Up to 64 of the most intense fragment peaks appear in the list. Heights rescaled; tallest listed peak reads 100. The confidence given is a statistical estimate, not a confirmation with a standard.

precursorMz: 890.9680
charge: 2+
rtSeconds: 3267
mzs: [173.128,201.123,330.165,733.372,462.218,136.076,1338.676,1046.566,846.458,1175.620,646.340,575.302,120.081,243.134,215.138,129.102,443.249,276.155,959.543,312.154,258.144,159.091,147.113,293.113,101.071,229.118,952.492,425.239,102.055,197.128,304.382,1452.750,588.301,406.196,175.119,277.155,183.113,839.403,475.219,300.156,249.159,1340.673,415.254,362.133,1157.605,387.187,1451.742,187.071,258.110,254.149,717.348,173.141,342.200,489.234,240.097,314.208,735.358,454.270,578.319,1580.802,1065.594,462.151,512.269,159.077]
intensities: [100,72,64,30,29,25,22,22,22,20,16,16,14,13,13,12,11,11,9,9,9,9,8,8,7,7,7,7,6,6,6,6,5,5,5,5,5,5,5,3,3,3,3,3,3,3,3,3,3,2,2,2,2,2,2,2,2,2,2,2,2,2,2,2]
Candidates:
1. TVELYESLLSALGEEK, near certain
Modifications: none; Calculated mass: 1779.9142 Da; Intensity explained: 85%; Cleavages seen: 13 of 15; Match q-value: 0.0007; Protein match: GrpE protein homolog (PCOR1329_LOCUS52618, A0ABN9UXX8); Location: 117-132
Identified fragments: 173.128 a2 | 201.123 b2 | 330.165 b3 | 733.372 y7 | 462.218 y4 | 136.076 immonium Y | 1338.676 y12 | 1046.566 y10 | 846.458 y8 | 1175.620 y11 | 646.340 y6 | 575.302 y5 | 243.134 internal EL | 215.138 internal EL-CO | 129.102 y1-H2O | 443.249 b4 | 276.155 y2 | 959.543 y9 | 312.154 b3-H2O | 258.144 y2-H2O | 147.113 y1 | 293.113 internal YE | 229.118 internal VE | 425.239 b4-H2O | 102.055 immonium E | 406.196 internal ELY | 277.155 internal LY | 183.113 b2-H2O | 300.156 internal LGE | 249.159 internal LY-CO | 415.254 a4 | 1157.605 y11-H2O | 387.187 y3-H2O | 187.071 internal GE | 717.348 b6-H2O | 342.200 internal VEL | 314.208 internal SLL | 735.358 b6 | 1580.802 y14 | 159.077 internal SA

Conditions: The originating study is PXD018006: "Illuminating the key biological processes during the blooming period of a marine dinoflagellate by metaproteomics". Sample origin: Prorocentrum donghaiense. Conditions of this sample: material: cells (field phytoplankton); setting: coastal sea, dinoflagellate bloom area; extract: tryptic peptides, high-pH reversed-phase fraction. Digestion protease: trypsin. The mass spectrometer used was Q Exactive HF, with HCD as the fragmentation method.